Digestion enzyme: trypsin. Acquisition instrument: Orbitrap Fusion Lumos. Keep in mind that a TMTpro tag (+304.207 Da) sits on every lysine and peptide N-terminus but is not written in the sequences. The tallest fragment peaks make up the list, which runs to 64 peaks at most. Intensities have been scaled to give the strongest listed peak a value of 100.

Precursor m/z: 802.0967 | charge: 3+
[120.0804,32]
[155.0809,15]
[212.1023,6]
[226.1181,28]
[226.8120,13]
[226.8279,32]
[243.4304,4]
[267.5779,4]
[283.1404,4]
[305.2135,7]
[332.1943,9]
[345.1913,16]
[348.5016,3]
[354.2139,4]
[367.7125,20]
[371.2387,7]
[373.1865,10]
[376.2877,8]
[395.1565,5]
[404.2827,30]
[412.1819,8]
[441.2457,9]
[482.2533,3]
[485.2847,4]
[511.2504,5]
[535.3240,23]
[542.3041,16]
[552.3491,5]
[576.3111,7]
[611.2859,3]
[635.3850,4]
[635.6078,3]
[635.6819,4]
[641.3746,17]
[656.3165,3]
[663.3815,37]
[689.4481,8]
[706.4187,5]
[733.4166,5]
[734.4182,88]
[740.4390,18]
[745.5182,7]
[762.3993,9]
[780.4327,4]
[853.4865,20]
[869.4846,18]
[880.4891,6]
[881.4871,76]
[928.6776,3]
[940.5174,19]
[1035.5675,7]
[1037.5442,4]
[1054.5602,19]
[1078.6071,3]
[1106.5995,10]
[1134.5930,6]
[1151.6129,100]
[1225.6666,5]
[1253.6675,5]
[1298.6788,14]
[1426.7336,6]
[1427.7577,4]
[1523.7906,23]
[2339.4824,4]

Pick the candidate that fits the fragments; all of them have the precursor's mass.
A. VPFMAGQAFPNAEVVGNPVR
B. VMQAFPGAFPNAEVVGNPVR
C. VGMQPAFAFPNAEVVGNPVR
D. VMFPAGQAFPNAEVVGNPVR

Answer: B
Match counts for b and y ions: 15 for A, 22 for B, 15 for C and 16 for D.

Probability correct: 99%
Interpreted peaks: F immonium at 120.0804; internal PG at 155.0809; internal PN at 212.1023; internal PGA at 226.1181; internal PNA at 283.1404; cleaved tag at 305.2135; y3-NH3+ at 354.2139; y3+ at 371.2387; internal AFPG at 373.1865; a1+ at 376.2877; b1+ at 404.2827; internal PNAE at 412.1819; y4+ at 485.2847; internal PNAEV at 511.2504; b2+ at 535.3240; y5+ at 542.3041; y11++ at 576.3111; a3+ at 635.3850; y6+ at 641.3746; b3+ at 663.3815; a4+ at 706.4187; b4+ at 734.4182; y7+ at 740.4390; y15++ at 762.3993; a5+ at 853.4865; y8+ at 869.4846; b5+ at 881.4871; y9+ at 940.5174; b7+ at 1035.5675; y10-NH3+ at 1037.5442; y10+ at 1054.5602; a8+ at 1078.6071; b8+ at 1106.5995; y11-NH3+ at 1134.5930; y11+ at 1151.6129; a9+ at 1225.6666; b9+ at 1253.6675; y12+ at 1298.6788; y14+ at 1426.7336; y15+ at 1523.7906